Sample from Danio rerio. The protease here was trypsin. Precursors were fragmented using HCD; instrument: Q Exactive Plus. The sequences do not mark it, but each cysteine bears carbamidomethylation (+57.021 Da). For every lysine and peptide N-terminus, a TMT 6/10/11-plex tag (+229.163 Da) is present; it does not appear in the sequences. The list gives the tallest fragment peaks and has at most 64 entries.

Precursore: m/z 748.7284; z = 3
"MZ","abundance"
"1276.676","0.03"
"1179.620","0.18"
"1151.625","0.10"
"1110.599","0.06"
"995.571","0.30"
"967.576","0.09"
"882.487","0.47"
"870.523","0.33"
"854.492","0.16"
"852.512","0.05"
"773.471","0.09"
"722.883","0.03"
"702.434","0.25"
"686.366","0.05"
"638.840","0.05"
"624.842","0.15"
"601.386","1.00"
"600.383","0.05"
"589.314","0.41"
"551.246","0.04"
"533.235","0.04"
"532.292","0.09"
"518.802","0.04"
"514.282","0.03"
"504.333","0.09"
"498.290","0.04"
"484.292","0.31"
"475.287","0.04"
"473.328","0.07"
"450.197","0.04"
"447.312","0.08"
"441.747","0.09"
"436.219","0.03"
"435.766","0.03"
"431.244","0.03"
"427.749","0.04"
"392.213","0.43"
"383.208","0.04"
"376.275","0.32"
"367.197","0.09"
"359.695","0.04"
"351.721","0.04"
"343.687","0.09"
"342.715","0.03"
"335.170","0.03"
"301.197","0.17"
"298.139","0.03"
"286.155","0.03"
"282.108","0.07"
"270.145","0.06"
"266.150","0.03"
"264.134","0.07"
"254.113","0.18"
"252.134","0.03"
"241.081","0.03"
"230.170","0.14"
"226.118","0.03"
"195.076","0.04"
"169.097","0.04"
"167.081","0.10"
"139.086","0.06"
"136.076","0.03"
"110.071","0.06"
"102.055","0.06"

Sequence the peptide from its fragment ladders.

The precursor's neutral mass is 2243.163 Da, given m/z 748.7284 and charge 3+.

In the y series, reading runs from the C-terminus and begins at water plus a proton (19.018):
y1 376.275: +357.257 = K(+229.16)
y2 504.333: +128.058 = Q
y3 601.386: +97.053 = P
y4 702.434: +101.048 = T
y5 773.471: +71.037 = A
y6 870.523: +97.052 = P
y7 967.576: +97.053 = P
Interval from the last y ion to the full peptide (MH+): 1276.59 = a stretch of undetermined residues

Starting from a proton (1.007), the b series reads from the N-terminus:
b 431.244: +430.237 = perhaps N + S, after taking off the terminal +229.16 (order unknown)
b 532.292: +101.048 = T
b 589.314: +57.022 = G
b 686.366: +97.052 = P
b 882.487: +196.121 = perhaps P + V (order unknown)
b 995.571: +113.084 = L/I
b 1110.599: +115.028 = D

b 1110.599 plus y 967.576 differs from the neutral mass plus two protons by 167.00 = S(+79.97)

The steps fix [430.237]TGP[196.121]LDS(+79.97)PPATPQK, where a mass stands for residues that they leave open. I and L are not distinguished.

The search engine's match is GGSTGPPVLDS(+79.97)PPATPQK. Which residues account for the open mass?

430.237 Da is (+229.16)-GGS, whose residues add up to 430.238.
196.121 Da is PV, whose residues add up to 196.121.
Calculated mass 2243.160 Da; observed 2243.163 Da.

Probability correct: 99%
Peak identities: {"169.097": "internal PA", "226.118": "internal PQ", "230.170": "cleaved tag", "252.134": "internal GPP", "266.150": "internal PPA", "270.145": "internal PAT", "301.197": "y(3) 2+", "342.715": "y(4)-H2O 2+", "351.721": "y(4) 2+", "367.197": "internal PPAT", "376.275": "y(1)", "431.244": "b(3)", "435.766": "y(6) 2+", "475.287": "y(7)-H2O 2+", "484.292": "y(7) 2+", "504.333": "y(2)", "514.282": "b(4)-H2O", "518.802": "y(8)-H3PO4 2+", "532.292": "b(4)", "589.314": "b(5)", "601.386": "y(3)", "686.366": "b(6)", "702.434": "y(4)", "773.471": "y(5)", "852.512": "y(6)-H2O", "854.492": "a(8)", "870.523": "y(6)", "882.487": "b(8)", "967.576": "y(7)", "995.571": "b(9)", "1110.599": "b(10)", "1151.625": "y(9)-H3PO4", "1179.620": "b(11)-H3PO4", "1276.676": "b(12)-H3PO4"}